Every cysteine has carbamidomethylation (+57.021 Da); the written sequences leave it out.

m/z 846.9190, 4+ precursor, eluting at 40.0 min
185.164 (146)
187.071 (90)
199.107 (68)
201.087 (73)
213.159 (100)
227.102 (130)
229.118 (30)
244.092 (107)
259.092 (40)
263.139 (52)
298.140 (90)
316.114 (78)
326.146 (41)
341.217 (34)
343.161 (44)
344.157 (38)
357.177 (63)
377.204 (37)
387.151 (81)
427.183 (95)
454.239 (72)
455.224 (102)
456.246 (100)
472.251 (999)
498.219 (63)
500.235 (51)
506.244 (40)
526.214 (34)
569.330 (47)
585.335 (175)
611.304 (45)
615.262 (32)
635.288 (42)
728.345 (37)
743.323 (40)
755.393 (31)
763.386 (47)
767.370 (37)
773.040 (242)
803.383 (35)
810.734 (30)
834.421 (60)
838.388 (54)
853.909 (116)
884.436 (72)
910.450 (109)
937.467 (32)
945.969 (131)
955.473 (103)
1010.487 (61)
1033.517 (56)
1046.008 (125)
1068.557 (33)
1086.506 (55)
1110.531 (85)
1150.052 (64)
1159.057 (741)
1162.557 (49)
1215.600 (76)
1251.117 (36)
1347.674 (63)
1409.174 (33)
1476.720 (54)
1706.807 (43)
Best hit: IVQDLGEEALPEAEALTEEGKEAQAKEETEK, probability 99%
PTMs: none
Calculated mass: 3383.6468 Da
Mass error: +0.0 ppm
Bonds covered: 24 of 30
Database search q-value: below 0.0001
Protein's organism: Chaetomium thermophilum
Order not shown by the fragments: I1-V2, G6-E7, G20-K21, A23-Q24, T29-K31
What each peak is: 185.164 a2+ | 187.071 GE internal | 199.107 PE-CO internal | 201.087 EA internal | 213.159 b2+ | 227.102 PE internal | 229.118 DL internal | 244.092 QD internal | 259.092 EE internal | 298.140 PEA internal | 316.114 GEE internal | 341.217 b3+ | 343.161 VQD internal | 357.177 QDL internal | 377.204 y3+ | 387.151 GEEA internal | 427.183 PEAE internal | 456.246 b4+ | 498.219 PEAEA internal | 506.244 y4+ | 569.330 b5+ | 611.304 PEAEAL internal | 635.288 y5+ | 755.393 b7+ | 763.386 y6+ | 773.040 y21+++ | 803.383 y14++ | 810.734 y22+++ | 834.421 y7+ | 853.909 y15++ | 884.436 b8+ | 910.450 y16++ | 937.467 b9-H2O+ | 945.969 y17++ | 955.473 b9+ | 1010.487 y18++ | 1033.517 y9+ | 1046.008 y19++ | 1068.557 b10+ | 1110.531 y20++ | 1150.052 y21-H2O++ | 1159.057 y21++ | 1162.557 y10+ | 1215.600 y22++ | 1251.117 y23++ | 1347.674 y12+ | 1476.720 y13+ | 1706.807 y15+

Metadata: Species sampled: Thermochaetoides thermophila. Experimental condition: material: purified mitochondrial complex I. The sample was digested using trypsin. The instrument in this experiment was Orbitrap Fusion Lumos; ions were fragmented by HCD.